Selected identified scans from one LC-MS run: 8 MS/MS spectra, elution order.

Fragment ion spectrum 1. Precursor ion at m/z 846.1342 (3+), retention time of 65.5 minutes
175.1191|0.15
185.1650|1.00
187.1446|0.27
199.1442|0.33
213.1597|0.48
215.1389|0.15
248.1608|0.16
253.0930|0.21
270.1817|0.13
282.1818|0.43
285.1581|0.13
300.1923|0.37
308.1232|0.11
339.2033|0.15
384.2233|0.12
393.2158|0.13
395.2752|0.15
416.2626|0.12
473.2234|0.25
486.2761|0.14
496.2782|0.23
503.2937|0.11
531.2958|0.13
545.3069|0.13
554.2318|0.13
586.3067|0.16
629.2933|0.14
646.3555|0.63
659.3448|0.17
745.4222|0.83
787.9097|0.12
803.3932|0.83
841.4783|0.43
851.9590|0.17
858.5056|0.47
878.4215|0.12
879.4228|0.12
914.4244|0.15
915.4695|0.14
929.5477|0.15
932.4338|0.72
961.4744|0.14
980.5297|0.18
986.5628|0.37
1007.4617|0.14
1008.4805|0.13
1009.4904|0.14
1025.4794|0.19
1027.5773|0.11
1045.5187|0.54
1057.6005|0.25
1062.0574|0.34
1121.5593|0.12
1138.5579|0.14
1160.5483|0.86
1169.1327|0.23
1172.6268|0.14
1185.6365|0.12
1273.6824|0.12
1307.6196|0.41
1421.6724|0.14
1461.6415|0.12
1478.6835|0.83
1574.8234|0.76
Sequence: VVTIYSGLKPGFTDAGAIVTEIQR selected as M+1
Confidence in the match: 0.99
Other candidates: none close
Mods: none
Molecular formula: C115H187N29O35
Observed mass: 2535.381 Da (M+1 peak)
Fragment assignments:
175.1191|0.15 y1
185.1650|1.00 ?
187.1446|0.27 ?
199.1442|0.33 b2
213.1597|0.48 ?
215.1389|0.15 ?
248.1608|0.16 ?
253.0930|0.21 ?
270.1817|0.13 ?
282.1818|0.43 b3-H2O
285.1581|0.13 ?
300.1923|0.37 b3
308.1232|0.11 int. YSG
339.2033|0.15 ?
384.2233|0.12 ?
393.2158|0.13 ?
395.2752|0.15 ?
416.2626|0.12 y3
473.2234|0.25 ?
486.2761|0.14 ?
496.2782|0.23 ?
503.2937|0.11 ?
531.2958|0.13 ?
545.3069|0.13 y4
554.2318|0.13 ?
586.3067|0.16 ?
629.2933|0.14 ?
646.3555|0.63 y5
659.3448|0.17 ?
745.4222|0.83 y6
787.9097|0.12 y15 2+
803.3932|0.83 ?
841.4783|0.43 y7-NH3
851.9590|0.17 y16 2+
858.5056|0.47 y7
878.4215|0.12 ?
879.4228|0.12 ?
914.4244|0.15 ?
915.4695|0.14 ?
929.5477|0.15 y8
932.4338|0.72 ?
961.4744|0.14 ?
980.5297|0.18 y19 2+
986.5628|0.37 y9
1007.4617|0.14 ?
1008.4805|0.13 ?
1009.4904|0.14 ?
1025.4794|0.19 ?
1027.5773|0.11 ?
1045.5187|0.54 ?
1057.6005|0.25 y10
1062.0574|0.34 y20 2+
1121.5593|0.12 ?
1138.5579|0.14 ?
1160.5483|0.86 ?
1169.1327|0.23 y22 2+
1172.6268|0.14 y11
1185.6365|0.12 ?
1273.6824|0.12 y12
1307.6196|0.41 ?
1421.6724|0.14 ?
1461.6415|0.12 ?
1478.6835|0.83 ?
1574.8234|0.76 y15

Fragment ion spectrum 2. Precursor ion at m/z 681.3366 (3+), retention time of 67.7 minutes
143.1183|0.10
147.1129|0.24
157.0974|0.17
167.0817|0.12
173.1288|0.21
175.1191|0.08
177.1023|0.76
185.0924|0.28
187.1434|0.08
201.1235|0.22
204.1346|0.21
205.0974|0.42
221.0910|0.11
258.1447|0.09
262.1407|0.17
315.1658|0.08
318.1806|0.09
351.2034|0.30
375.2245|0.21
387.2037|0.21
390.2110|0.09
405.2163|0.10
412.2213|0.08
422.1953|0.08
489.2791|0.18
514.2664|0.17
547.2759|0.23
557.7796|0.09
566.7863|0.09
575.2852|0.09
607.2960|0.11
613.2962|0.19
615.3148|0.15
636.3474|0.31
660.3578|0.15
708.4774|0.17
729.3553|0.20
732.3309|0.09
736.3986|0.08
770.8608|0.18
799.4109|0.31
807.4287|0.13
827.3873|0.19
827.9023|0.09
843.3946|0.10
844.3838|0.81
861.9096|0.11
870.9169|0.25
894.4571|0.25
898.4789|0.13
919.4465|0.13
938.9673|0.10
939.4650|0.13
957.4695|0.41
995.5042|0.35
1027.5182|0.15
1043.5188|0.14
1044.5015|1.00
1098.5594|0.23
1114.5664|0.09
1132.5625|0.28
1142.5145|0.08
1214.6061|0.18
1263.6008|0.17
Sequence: YGFDSPFKAEVYFVNTR selected as M+2
Confidence in the match: 0.99
Other candidates: none close
Mods: none
Molecular formula: C97H134N22O27
Observed mass: 2040.988 Da (M+2 peak)
Fragment assignments:
143.1183|0.10 ?
147.1129|0.24 ?
157.0974|0.17 ?
167.0817|0.12 ?
173.1288|0.21 ?
175.1191|0.08 y1
177.1023|0.76 ?
185.0924|0.28 ?
187.1434|0.08 ?
201.1235|0.22 ?
204.1346|0.21 ?
205.0974|0.42 ?
221.0910|0.11 b2
258.1447|0.09 ?
262.1407|0.17 ?
315.1658|0.08 ?
318.1806|0.09 ?
351.2034|0.30 ?
375.2245|0.21 ?
387.2037|0.21 ?
390.2110|0.09 y3
405.2163|0.10 ?
412.2213|0.08 ?
422.1953|0.08 ?
489.2791|0.18 y4
514.2664|0.17 y8 2+
547.2759|0.23 ?
557.7796|0.09 ?
566.7863|0.09 ?
575.2852|0.09 ?
607.2960|0.11 ?
613.2962|0.19 ?
615.3148|0.15 ?
636.3474|0.31 y5
660.3578|0.15 ?
708.4774|0.17 ?
729.3553|0.20 ?
732.3309|0.09 ?
736.3986|0.08 ?
770.8608|0.18 ?
799.4109|0.31 y6
807.4287|0.13 ?
827.3873|0.19 ?
827.9023|0.09 ?
843.3946|0.10 ?
844.3838|0.81 ?
861.9096|0.11 ?
870.9169|0.25 ?
894.4571|0.25 ?
898.4789|0.13 y7
919.4465|0.13 ?
938.9673|0.10 y16 2+
939.4650|0.13 y16 2+ isotope
957.4695|0.41 ?
995.5042|0.35 ?
1027.5182|0.15 y8
1043.5188|0.14 ?
1044.5015|1.00 ?
1098.5594|0.23 y9
1114.5664|0.09 ?
1132.5625|0.28 ?
1142.5145|0.08 b10
1214.6061|0.18 ?
1263.6008|0.17 ?

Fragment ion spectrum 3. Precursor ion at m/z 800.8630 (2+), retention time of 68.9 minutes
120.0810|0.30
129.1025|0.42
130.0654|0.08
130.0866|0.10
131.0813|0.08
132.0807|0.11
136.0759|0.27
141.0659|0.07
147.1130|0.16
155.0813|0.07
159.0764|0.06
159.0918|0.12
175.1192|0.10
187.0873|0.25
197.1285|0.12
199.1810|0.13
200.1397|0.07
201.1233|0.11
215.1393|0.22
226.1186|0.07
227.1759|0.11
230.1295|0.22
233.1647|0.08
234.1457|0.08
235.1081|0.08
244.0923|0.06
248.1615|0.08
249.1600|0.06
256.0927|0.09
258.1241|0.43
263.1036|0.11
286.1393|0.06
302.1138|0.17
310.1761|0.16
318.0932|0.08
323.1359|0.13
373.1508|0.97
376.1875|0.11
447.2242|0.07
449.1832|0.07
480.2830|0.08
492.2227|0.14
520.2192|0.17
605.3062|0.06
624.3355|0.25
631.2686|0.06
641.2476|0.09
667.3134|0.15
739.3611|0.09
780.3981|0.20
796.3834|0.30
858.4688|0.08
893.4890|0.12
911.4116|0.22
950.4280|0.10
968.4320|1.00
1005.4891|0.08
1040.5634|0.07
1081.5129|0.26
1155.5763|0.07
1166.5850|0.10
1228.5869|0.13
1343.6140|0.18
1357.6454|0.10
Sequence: AWDFIGN[Deamidated]GDGSGIYK
Confidence in the match: 0.99
Other candidates: none close
Mods: deamidation on N7
Molecular formula: C73H101N17O24
Observed mass: 1599.711 Da
Fragment assignments:
120.0810|0.30 imm F
129.1025|0.42 y1-H2O
130.0654|0.08 ?
130.0866|0.10 y1-NH3
131.0813|0.08 ?
132.0807|0.11 ?
136.0759|0.27 imm Y
141.0659|0.07 ?
147.1130|0.16 y1
155.0813|0.07 ?
159.0764|0.06 ?
159.0918|0.12 imm W
175.1192|0.10 ?
187.0873|0.25 ?
197.1285|0.12 ?
199.1810|0.13 ?
200.1397|0.07 ?
201.1233|0.11 ?
215.1393|0.22 ?
226.1186|0.07 ?
227.1759|0.11 ?
230.1295|0.22 a2
233.1647|0.08 ?
234.1457|0.08 ?
235.1081|0.08 int. DF-CO
244.0923|0.06 ?
248.1615|0.08 ?
249.1600|0.06 ?
256.0927|0.09 ?
258.1241|0.43 b2
263.1036|0.11 int. DF
286.1393|0.06 int. IGN[Deamidated]
302.1138|0.17 int. WD
310.1761|0.16 y2
318.0932|0.08 ?
323.1359|0.13 ?
373.1508|0.97 b3
376.1875|0.11 int. DFI
447.2242|0.07 ?
449.1832|0.07 int. WDF
480.2830|0.08 y4
492.2227|0.14 a4
520.2192|0.17 b4
605.3062|0.06 ?
624.3355|0.25 y6
631.2686|0.06 ?
641.2476|0.09 ?
667.3134|0.15 ?
739.3611|0.09 y7
780.3981|0.20 ?
796.3834|0.30 y8
858.4688|0.08 ?
893.4890|0.12 ?
911.4116|0.22 y9
950.4280|0.10 y10-H2O
968.4320|1.00 y10
1005.4891|0.08 ?
1040.5634|0.07 ?
1081.5129|0.26 y11
1155.5763|0.07 ?
1166.5850|0.10 ?
1228.5869|0.13 y12
1343.6140|0.18 y13
1357.6454|0.10 ?

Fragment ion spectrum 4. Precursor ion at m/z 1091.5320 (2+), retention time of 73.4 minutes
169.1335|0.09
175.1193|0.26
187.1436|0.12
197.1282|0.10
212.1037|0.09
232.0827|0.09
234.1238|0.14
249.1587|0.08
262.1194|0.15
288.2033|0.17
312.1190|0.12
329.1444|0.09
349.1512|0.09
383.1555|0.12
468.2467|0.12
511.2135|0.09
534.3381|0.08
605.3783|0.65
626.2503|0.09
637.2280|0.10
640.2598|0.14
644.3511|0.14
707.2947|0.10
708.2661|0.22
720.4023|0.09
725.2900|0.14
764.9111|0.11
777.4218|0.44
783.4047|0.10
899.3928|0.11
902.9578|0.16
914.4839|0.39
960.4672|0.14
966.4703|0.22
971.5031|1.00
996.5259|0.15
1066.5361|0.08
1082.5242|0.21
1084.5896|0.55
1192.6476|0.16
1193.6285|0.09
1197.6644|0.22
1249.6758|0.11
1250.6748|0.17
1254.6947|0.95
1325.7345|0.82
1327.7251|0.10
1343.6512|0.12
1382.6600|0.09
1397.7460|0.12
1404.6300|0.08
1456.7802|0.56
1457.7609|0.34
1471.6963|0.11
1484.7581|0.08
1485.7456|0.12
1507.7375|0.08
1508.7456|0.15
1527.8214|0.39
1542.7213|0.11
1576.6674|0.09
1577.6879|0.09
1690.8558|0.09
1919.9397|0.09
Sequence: NFDGGYAMAGLLGHGDAFVLR selected as M+1
Confidence in the match: 0.99
Other candidates: none close
Mods: none
Molecular formula: C98H145N27O28S
Protein: Amidophosphoribosyltransferase (SAMN05192540_0989, A0A1H4KL89)
Position in protein: 232-252
Observed mass: 2181.049 Da (M+1 peak)
Fragment assignments:
169.1335|0.09 ?
175.1193|0.26 y1
187.1436|0.12 ?
197.1282|0.10 ?
212.1037|0.09 ?
232.0827|0.09 ?
234.1238|0.14 a2
249.1587|0.08 ?
262.1194|0.15 b2
288.2033|0.17 y2
312.1190|0.12 ?
329.1444|0.09 ?
349.1512|0.09 a3
383.1555|0.12 ?
468.2467|0.12 ?
511.2135|0.09 ?
534.3381|0.08 y4
605.3783|0.65 y5
626.2503|0.09 ?
637.2280|0.10 b6-NH3
640.2598|0.14 ?
644.3511|0.14 ?
707.2947|0.10 ?
708.2661|0.22 b7-NH3
720.4023|0.09 y6
725.2900|0.14 b7
764.9111|0.11 ?
777.4218|0.44 y7
783.4047|0.10 ?
899.3928|0.11 ?
902.9578|0.16 y18 2+
914.4839|0.39 y8
960.4672|0.14 y19 2+
966.4703|0.22 ?
971.5031|1.00 y9
996.5259|0.15 ?
1066.5361|0.08 ?
1082.5242|0.21 precursor-NH3 2+
1084.5896|0.55 y10
1192.6476|0.16 ?
1193.6285|0.09 ?
1197.6644|0.22 y11
1249.6758|0.11 ?
1250.6748|0.17 ?
1254.6947|0.95 y12
1325.7345|0.82 y13
1327.7251|0.10 ?
1343.6512|0.12 ?
1382.6600|0.09 ?
1397.7460|0.12 ?
1404.6300|0.08 b14
1456.7802|0.56 y14
1457.7609|0.34 ?
1471.6963|0.11 ?
1484.7581|0.08 ?
1485.7456|0.12 ?
1507.7375|0.08 ?
1508.7456|0.15 ?
1527.8214|0.39 y15
1542.7213|0.11 ?
1576.6674|0.09 b16
1577.6879|0.09 ?
1690.8558|0.09 y16
1919.9397|0.09 y19

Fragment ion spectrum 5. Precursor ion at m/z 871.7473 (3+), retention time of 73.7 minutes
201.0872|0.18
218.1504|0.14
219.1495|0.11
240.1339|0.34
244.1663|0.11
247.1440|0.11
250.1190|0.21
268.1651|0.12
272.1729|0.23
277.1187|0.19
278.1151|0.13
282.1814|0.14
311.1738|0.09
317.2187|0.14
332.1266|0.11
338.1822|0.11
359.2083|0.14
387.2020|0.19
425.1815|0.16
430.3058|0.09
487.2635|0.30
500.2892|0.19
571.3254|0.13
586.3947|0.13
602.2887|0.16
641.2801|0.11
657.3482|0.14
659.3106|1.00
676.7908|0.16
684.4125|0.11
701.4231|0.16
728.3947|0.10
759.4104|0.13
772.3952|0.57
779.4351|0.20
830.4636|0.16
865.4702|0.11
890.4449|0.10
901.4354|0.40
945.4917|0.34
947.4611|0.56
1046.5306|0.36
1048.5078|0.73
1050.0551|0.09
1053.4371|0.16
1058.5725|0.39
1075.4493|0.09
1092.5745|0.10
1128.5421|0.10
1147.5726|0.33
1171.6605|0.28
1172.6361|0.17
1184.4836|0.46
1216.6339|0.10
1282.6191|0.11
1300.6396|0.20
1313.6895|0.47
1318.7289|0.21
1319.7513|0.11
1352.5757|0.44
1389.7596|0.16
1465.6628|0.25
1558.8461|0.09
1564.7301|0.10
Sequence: NYFYVNHDMPAIVFELGDNTPR selected as M+1
Confidence in the match: 0.99
Other candidates: none close
Mods: none
Molecular formula: C119H170N30O35S
Observed mass: 2612.220 Da (M+1 peak)
Fragment assignments:
201.0872|0.18 ?
218.1504|0.14 ?
219.1495|0.11 int. VF-CO
240.1339|0.34 ?
244.1663|0.11 ?
247.1440|0.11 int. VF
250.1190|0.21 a2
268.1651|0.12 ?
272.1729|0.23 y2
277.1187|0.19 int. FE
278.1151|0.13 b2
282.1814|0.14 int. PAI
311.1738|0.09 ?
317.2187|0.14 ?
332.1266|0.11 ?
338.1822|0.11 ?
359.2083|0.14 ?
387.2020|0.19 ?
425.1815|0.16 b3
430.3058|0.09 ?
487.2635|0.30 y4
500.2892|0.19 ?
571.3254|0.13 ?
586.3947|0.13 ?
602.2887|0.16 y5
641.2801|0.11 b10 2+
657.3482|0.14 y12-H2O 2+
659.3106|1.00 y6
676.7908|0.16 b11 2+
684.4125|0.11 ?
701.4231|0.16 ?
728.3947|0.10 ?
759.4104|0.13 ?
772.3952|0.57 y7
779.4351|0.20 ?
830.4636|0.16 ?
865.4702|0.11 ?
890.4449|0.10 ?
901.4354|0.40 y8
945.4917|0.34 ?
947.4611|0.56 ?
1046.5306|0.36 ?
1048.5078|0.73 y9
1050.0551|0.09 ?
1053.4371|0.16 b8
1058.5725|0.39 ?
1075.4493|0.09 ?
1092.5745|0.10 ?
1128.5421|0.10 ?
1147.5726|0.33 y10
1171.6605|0.28 ?
1172.6361|0.17 ?
1184.4836|0.46 b9
1216.6339|0.10 ?
1282.6191|0.11 ?
1300.6396|0.20 ?
1313.6895|0.47 y12-H2O
1318.7289|0.21 ?
1319.7513|0.11 ?
1352.5757|0.44 b11
1389.7596|0.16 ?
1465.6628|0.25 b12
1558.8461|0.09 ?
1564.7301|0.10 b13

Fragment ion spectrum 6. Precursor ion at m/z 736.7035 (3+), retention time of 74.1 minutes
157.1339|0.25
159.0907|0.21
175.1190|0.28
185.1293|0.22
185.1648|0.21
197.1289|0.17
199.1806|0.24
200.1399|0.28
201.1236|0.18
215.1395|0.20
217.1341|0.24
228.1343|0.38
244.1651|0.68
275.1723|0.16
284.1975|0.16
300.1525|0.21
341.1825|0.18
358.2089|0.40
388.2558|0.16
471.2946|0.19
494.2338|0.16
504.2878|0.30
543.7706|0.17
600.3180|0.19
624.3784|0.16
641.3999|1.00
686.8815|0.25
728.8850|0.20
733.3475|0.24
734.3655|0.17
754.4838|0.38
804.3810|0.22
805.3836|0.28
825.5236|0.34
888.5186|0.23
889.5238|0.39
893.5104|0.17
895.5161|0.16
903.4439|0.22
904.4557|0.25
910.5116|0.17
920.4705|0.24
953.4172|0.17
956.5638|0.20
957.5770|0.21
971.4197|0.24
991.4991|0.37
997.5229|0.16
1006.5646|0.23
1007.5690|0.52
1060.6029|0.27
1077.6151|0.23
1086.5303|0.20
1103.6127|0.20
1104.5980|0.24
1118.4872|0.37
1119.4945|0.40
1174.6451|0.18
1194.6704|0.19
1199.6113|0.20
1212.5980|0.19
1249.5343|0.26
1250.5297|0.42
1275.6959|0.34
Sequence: SGYYRDQTFMMALGLLNPK selected as M+3
Confidence in the match: 0.99
Other candidates: none close
Mods: none
Molecular formula: C99H153N25O28S2
Observed mass: 2207.089 Da (M+3 peak)
Fragment assignments:
157.1339|0.25 ?
159.0907|0.21 ?
175.1190|0.28 ?
185.1293|0.22 ?
185.1648|0.21 ?
197.1289|0.17 ?
199.1806|0.24 ?
200.1399|0.28 ?
201.1236|0.18 ?
215.1395|0.20 ?
217.1341|0.24 ?
228.1343|0.38 ?
244.1651|0.68 y2
275.1723|0.16 ?
284.1975|0.16 int. LGL
300.1525|0.21 ?
341.1825|0.18 y3-NH3
358.2089|0.40 y3
388.2558|0.16 ?
471.2946|0.19 y4
494.2338|0.16 ?
504.2878|0.30 ?
543.7706|0.17 ?
600.3180|0.19 ?
624.3784|0.16 y6-NH3
641.3999|1.00 y6
686.8815|0.25 ?
728.8850|0.20 ?
733.3475|0.24 ?
734.3655|0.17 ?
754.4838|0.38 y7
804.3810|0.22 ?
805.3836|0.28 ?
825.5236|0.34 y8
888.5186|0.23 ?
889.5238|0.39 ?
893.5104|0.17 ?
895.5161|0.16 ?
903.4439|0.22 ?
904.4557|0.25 ?
910.5116|0.17 ?
920.4705|0.24 ?
953.4172|0.17 b8-H2O
956.5638|0.20 y9
957.5770|0.21 ?
971.4197|0.24 b8
991.4991|0.37 ?
997.5229|0.16 ?
1006.5646|0.23 ?
1007.5690|0.52 ?
1060.6029|0.27 ?
1077.6151|0.23 ?
1086.5303|0.20 ?
1103.6127|0.20 ?
1104.5980|0.24 ?
1118.4872|0.37 b9
1119.4945|0.40 b9 isotope
1174.6451|0.18 ?
1194.6704|0.19 ?
1199.6113|0.20 ?
1212.5980|0.19 ?
1249.5343|0.26 b10
1250.5297|0.42 b10 isotope
1275.6959|0.34 ?

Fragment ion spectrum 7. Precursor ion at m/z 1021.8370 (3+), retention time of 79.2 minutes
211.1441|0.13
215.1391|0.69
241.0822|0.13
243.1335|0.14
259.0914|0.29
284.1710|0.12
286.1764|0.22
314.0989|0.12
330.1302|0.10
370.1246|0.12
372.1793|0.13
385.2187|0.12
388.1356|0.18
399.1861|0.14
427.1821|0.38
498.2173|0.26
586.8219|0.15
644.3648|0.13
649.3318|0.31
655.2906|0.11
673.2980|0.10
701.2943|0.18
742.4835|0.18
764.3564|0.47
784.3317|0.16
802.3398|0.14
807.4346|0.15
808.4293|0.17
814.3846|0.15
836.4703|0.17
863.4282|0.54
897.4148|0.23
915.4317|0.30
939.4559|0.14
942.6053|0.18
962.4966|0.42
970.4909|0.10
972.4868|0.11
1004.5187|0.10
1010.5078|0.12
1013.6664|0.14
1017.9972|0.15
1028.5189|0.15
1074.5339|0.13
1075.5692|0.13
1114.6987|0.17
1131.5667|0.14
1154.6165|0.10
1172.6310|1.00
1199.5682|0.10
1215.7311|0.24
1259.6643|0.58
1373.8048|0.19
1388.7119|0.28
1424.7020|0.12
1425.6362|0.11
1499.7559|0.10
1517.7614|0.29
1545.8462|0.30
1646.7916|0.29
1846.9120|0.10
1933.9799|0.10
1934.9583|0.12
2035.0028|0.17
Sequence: TLAEEEELITSSLEEESPIVVDTYTHK selected as M+1
Confidence in the match: 0.99
Other candidates: none close
Mods: none
Molecular formula: C133H212N30O52
Observed mass: 3062.489 Da (M+1 peak)
Fragment assignments:
211.1441|0.13 int. PI
215.1391|0.69 b2
241.0822|0.13 int. EE-H2O
243.1335|0.14 int. EL
259.0914|0.29 int. EE
284.1710|0.12 y2
286.1764|0.22 b3
314.0989|0.12 ?
330.1302|0.10 int. AEE
370.1246|0.12 int. EEE-H2O
372.1793|0.13 int. EEL
385.2187|0.12 y3
388.1356|0.18 int. EEE
399.1861|0.14 ?
427.1821|0.38 ?
498.2173|0.26 ?
586.8219|0.15 y10 2+
644.3648|0.13 ?
649.3318|0.31 y5
655.2906|0.11 b6-H2O
673.2980|0.10 b6
701.2943|0.18 ?
742.4835|0.18 ?
764.3564|0.47 y6
784.3317|0.16 b7-H2O
802.3398|0.14 b7
807.4346|0.15 ?
808.4293|0.17 ?
814.3846|0.15 ?
836.4703|0.17 ?
863.4282|0.54 y7
897.4148|0.23 b8-H2O
915.4317|0.30 b8
939.4559|0.14 ?
942.6053|0.18 ?
962.4966|0.42 y8
970.4909|0.10 ?
972.4868|0.11 ?
1004.5187|0.10 ?
1010.5078|0.12 b9-H2O
1013.6664|0.14 ?
1017.9972|0.15 y18 2+
1028.5189|0.15 b9
1074.5339|0.13 y19 2+
1075.5692|0.13 y9
1114.6987|0.17 ?
1131.5667|0.14 ?
1154.6165|0.10 y10-H2O
1172.6310|1.00 y10
1199.5682|0.10 ?
1215.7311|0.24 ?
1259.6643|0.58 y11
1373.8048|0.19 ?
1388.7119|0.28 y12
1424.7020|0.12 y25 2+
1425.6362|0.11 ?
1499.7559|0.10 y13-H2O
1517.7614|0.29 y13
1545.8462|0.30 ?
1646.7916|0.29 y14
1846.9120|0.10 y16
1933.9799|0.10 ?
1934.9583|0.12 ?
2035.0028|0.17 y18

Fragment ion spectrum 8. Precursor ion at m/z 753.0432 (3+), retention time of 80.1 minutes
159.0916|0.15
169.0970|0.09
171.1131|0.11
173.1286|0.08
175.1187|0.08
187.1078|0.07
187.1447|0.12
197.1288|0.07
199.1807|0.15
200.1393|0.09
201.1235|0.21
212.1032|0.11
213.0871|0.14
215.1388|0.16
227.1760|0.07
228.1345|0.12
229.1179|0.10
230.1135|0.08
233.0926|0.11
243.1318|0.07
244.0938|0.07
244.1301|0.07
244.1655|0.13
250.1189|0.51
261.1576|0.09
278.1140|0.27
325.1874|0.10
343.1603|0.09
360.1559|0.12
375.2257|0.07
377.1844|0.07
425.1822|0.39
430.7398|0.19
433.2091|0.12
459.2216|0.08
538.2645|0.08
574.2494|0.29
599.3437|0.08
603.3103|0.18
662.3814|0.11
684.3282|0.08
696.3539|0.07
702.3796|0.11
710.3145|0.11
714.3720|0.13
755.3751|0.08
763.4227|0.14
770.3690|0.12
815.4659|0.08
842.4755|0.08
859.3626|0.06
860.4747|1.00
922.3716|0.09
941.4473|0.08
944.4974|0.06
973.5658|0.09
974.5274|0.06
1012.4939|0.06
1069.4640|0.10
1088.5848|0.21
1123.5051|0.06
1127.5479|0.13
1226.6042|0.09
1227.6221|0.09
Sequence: NYFLGDPDFVDIPTSSLLDK selected as M+1
Confidence in the match: 0.99
Other candidates: none close
Mods: none
Molecular formula: C104H154N22O34
Observed mass: 2256.108 Da (M+1 peak)
Fragment assignments:
159.0916|0.15 ?
169.0970|0.09 ?
171.1131|0.11 int. LG
173.1286|0.08 int. SL-CO
175.1187|0.08 ?
187.1078|0.07 ?
187.1447|0.12 ?
197.1288|0.07 ?
199.1807|0.15 int. LL-CO
200.1393|0.09 ?
201.1235|0.21 int. SL
212.1032|0.11 ?
213.0871|0.14 int. DP
215.1388|0.16 ?
227.1760|0.07 int. LL
228.1345|0.12 ?
229.1179|0.10 int. DI
230.1135|0.08 ?
233.0926|0.11 ?
243.1318|0.07 ?
244.0938|0.07 ?
244.1301|0.07 y2-H2O
244.1655|0.13 ?
250.1189|0.51 a2
261.1576|0.09 int. FL
278.1140|0.27 b2
325.1874|0.10 ?
343.1603|0.09 ?
360.1559|0.12 int. PDF
375.2257|0.07 y3
377.1844|0.07 ?
425.1822|0.39 b3
430.7398|0.19 y8 2+
433.2091|0.12 int. FLGD
459.2216|0.08 int. PDFV
538.2645|0.08 b4
574.2494|0.29 int. PDFVD
599.3437|0.08 int. PTSSLL
603.3103|0.18 ?
662.3814|0.11 ?
684.3282|0.08 ?
696.3539|0.07 ?
702.3796|0.11 ?
710.3145|0.11 b6
714.3720|0.13 ?
755.3751|0.08 ?
763.4227|0.14 y7
770.3690|0.12 ?
815.4659|0.08 ?
842.4755|0.08 ?
859.3626|0.06 ?
860.4747|1.00 y8
922.3716|0.09 ?
941.4473|0.08 ?
944.4974|0.06 ?
973.5658|0.09 y9
974.5274|0.06 ?
1012.4939|0.06 ?
1069.4640|0.10 b9
1088.5848|0.21 y10
1123.5051|0.06 ?
1127.5479|0.13 ?
1226.6042|0.09 ?
1227.6221|0.09 ?

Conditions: Taxonomy: Maribacter sp. MAR_2009_72. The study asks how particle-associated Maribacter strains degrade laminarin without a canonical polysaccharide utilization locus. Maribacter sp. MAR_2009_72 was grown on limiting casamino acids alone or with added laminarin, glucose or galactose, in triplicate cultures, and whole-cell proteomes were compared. Cells pelleted, bead-beating lysis, short SDS-PAGE run, in-gel trypsin digestion, C18 desalting; EASY-nLC 1200 with self-packed C18 column, 85 min gradient, Q Exactive HF data-dependent top 15 acquisition, label-free quantification. Recorded for this sample: strain: MAR_2009_72 (DSM 29384); material: cells; medium: HaHa_100V with 0.3 g/L casamino acids; treatment: galactose; dose: 2 g/L; time: harvest at OD600 0.25. Proteins were subjected to digestion with trypsin. Mass spectrometer Q Exactive HF, fragmentation HCD.